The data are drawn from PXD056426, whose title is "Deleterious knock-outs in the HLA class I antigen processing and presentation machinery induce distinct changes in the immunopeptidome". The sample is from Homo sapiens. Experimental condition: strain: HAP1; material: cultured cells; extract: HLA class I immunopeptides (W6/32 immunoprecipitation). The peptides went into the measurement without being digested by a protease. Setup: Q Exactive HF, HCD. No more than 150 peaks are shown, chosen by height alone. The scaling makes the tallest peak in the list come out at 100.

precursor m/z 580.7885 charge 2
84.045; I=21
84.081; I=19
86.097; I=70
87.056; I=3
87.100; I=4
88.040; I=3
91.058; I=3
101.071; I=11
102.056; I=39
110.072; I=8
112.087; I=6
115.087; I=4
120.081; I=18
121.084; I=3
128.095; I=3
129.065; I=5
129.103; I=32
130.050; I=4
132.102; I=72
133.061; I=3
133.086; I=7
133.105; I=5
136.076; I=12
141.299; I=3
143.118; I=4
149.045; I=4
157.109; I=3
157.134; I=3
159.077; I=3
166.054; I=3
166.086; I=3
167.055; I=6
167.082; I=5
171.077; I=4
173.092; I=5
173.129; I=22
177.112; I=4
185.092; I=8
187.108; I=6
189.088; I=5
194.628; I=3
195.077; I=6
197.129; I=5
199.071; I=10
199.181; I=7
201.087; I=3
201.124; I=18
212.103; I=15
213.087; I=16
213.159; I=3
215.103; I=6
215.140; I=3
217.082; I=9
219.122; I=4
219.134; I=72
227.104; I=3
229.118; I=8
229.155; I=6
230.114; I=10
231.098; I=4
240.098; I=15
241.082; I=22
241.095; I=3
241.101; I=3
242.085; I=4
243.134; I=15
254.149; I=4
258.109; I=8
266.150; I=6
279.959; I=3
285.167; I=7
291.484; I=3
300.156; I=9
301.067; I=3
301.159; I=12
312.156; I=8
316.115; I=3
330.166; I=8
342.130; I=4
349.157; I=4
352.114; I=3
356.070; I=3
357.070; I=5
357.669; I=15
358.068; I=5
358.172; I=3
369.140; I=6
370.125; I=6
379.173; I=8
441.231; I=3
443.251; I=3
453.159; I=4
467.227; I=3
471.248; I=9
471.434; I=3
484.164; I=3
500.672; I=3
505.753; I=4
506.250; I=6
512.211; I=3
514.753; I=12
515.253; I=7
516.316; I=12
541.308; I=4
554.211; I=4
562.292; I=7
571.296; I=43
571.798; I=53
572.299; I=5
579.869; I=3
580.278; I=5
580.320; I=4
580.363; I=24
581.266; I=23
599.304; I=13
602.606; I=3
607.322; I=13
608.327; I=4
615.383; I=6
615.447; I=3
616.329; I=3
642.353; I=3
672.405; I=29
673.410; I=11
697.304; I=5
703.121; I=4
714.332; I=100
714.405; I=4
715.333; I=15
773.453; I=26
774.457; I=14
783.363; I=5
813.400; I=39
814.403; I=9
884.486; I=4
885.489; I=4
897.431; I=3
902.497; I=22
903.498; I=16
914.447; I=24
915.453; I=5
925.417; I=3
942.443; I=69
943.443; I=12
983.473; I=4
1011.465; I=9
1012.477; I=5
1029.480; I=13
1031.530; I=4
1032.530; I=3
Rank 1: RQWQDVESL [99%]
Monoisotopic mass: 1159.5622 Da | Intensity explained: 43% | Precursor neutral mass: 1159.562 Da
Interpreted peaks: y1 at 132.10, y2 at 219.13, b2 at 285.17, b3 at 471.25, b4 at 599.30, b4 2+ at 300.16, b5 at 714.33, b5 2+ at 357.67, b6 at 813.40, b7 at 942.44, b8 at 1029.48, y2-H2O at 201.12, y3-H2O at 330.17, b5-NH3 at 697.30, b5-NH3 2+ at 349.16, b7-NH3 at 925.42, b8-H2O at 1011.47, a3 at 443.25, a7 at 914.45, imm(E-H2O) at 84.05, imm(L/I) at 86.10, imm(D) at 88.04, imm(Q) at 101.07, imm(E) at 102.06, imm(R-NH3) at 112.09, imm(L/I) isotope at 87.10, y1 isotope at 133.11, b5 2+ isotope at 358.17, b5 isotope at 715.33, b6 isotope at 814.40, a7 isotope at 915.45, b7 isotope at 943.44, b8-H2O isotope at 1012.48